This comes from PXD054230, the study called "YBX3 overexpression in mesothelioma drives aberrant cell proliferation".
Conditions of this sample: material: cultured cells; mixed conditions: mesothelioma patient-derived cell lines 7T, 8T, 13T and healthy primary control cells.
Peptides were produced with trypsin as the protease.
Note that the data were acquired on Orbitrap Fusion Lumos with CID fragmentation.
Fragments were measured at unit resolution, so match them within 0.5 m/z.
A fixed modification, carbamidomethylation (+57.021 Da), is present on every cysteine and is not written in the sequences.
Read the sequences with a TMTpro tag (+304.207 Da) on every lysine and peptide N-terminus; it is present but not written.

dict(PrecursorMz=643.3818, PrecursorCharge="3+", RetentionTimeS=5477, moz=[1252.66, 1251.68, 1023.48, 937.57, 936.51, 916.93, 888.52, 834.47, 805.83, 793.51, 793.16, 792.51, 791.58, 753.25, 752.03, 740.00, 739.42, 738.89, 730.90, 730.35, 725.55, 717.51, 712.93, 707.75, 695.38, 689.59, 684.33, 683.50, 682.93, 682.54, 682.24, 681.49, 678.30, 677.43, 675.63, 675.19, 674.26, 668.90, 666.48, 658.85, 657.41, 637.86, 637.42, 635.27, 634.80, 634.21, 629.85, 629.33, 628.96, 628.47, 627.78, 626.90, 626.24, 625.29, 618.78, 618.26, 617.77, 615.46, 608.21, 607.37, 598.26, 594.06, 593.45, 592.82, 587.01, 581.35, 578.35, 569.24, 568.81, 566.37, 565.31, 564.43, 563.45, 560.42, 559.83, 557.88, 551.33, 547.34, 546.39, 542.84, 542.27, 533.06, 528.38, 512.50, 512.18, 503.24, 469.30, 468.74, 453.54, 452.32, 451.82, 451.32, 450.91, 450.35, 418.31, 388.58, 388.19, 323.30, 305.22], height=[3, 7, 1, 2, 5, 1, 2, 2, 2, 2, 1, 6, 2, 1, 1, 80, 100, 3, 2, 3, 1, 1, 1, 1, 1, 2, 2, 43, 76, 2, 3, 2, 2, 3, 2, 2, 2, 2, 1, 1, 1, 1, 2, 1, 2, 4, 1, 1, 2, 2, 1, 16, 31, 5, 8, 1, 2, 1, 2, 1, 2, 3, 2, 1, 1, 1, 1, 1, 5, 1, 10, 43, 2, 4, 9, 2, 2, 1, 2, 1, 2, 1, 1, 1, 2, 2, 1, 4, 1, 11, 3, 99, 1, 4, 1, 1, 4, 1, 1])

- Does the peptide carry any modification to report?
  The answer is no.

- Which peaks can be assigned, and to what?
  {"y1": 451.32, "b5 2+": 468.74, "b6 2+": 512.18, "b7-H2O 2+": 559.83, "y2": 564.43, "y2 M+1": 565.31, "b7 2+": 568.81, "y8-NH3 2+ or y8-H2O 2+": 618.78, "b8 2+": 626.24, "y3": 677.43, "y3 M+1": 678.30, "b9 2+": 682.93, "b10 2+": 739.42, "y4": 792.51, "b5": 936.51, "b5 M+1": 937.57, "b8": 1251.68, "b8 M+1": 1252.66}

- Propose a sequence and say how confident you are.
  LQENFSLDLLK
P(correct): 99%